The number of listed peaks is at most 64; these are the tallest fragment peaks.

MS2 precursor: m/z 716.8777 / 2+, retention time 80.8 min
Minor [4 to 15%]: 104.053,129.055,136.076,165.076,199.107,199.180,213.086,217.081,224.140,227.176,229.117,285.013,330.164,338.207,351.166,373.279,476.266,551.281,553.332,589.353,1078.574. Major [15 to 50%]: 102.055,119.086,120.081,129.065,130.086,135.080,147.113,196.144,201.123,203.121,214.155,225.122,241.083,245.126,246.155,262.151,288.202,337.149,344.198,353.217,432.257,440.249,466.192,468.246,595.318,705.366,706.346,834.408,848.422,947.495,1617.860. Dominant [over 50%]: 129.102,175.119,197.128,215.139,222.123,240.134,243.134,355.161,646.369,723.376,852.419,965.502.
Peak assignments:
  102.055 Imm-E
  136.076 Imm-Y
  175.119 y1
  199.180 int. IL-CO
  201.123 int. LS
  215.139 int. LE-CO
  222.123 b2-H2O
  225.122 int. LE-H2O
  227.176 int. IL
  229.117 int. DI
  240.134 b2
  243.134 int. LE
  245.126 y2-NH3
  262.151 y2
  337.149 b3-H2O
  355.161 b3
  432.257 y4
  440.249 a4
  468.246 b4
  595.318 y5
  705.366 y6-H2O
  706.346 y6-NH3
  723.376 y6
  834.408 y7-H2O
  852.419 y7
  947.495 y8-H2O
  965.502 y8
Suggested sequence: [Gln->pyro-Glu]-QKDILEQYGLSR (confident)
Mods: cyclisation to pyroglutamate on the N-terminus | Formula: C63H101N17O21 | Monoisotopic mass: 1431.7358 Da | Precursor error: +3.5 ppm | Matched intensity: 58% | Protein match: Endoribonuclease YbeY (ybeY, A0A0B6APR4) | Protein positions: 145-156 | Species: Priestia megaterium | Order not fixed by the main ion series: Q1-K2, G9-L10

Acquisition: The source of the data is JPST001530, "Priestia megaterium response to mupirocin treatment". The biological source of the sample is Priestia megaterium NBRC 15308 = ATCC 14581. The sample: strain: NBRC 15308 (ATCC 14581). Proteolysis: trypsin. Instrument used: Q Exactive.